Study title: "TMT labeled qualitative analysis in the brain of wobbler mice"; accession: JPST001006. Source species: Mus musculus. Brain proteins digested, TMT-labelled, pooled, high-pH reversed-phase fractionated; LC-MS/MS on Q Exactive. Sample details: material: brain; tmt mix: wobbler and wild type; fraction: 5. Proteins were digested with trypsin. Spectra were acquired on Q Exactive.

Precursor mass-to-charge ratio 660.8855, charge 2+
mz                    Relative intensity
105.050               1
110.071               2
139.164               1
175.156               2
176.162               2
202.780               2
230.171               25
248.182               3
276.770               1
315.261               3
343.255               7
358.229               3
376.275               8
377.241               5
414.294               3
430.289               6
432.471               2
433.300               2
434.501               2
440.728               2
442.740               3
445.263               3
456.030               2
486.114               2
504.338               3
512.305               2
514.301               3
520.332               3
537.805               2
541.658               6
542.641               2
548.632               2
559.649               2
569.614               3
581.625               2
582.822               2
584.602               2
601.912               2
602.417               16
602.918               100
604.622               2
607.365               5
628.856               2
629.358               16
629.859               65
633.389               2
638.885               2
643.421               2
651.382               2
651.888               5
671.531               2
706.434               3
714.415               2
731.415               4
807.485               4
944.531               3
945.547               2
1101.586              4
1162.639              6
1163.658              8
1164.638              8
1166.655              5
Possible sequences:
- [+229.1629]-FHTVSGSK[+229.1629] (0.90)
Elemental formula: C54[13C]8H99N13[15N]2O16
Calculated monoisotopic mass: 1319.7603 Da
Precursor mass error: -2.9 ppm
Explained intensity: 17%
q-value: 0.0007
Protein: Heterogeneous nuclear ribonucleoprotein A/B (Hnrnpab, Q99020)
Species: Mus musculus
Neutral mass: 1319.756 Da
Explained peaks:
mz,ion
110.071,immonium H
230.171,tag ion
376.275,y1
377.241,b1
514.301,b2
520.332,y3
607.365,y4
651.888,parent-H2O++
706.434,y5
714.415,b4
807.485,y6
944.531,y7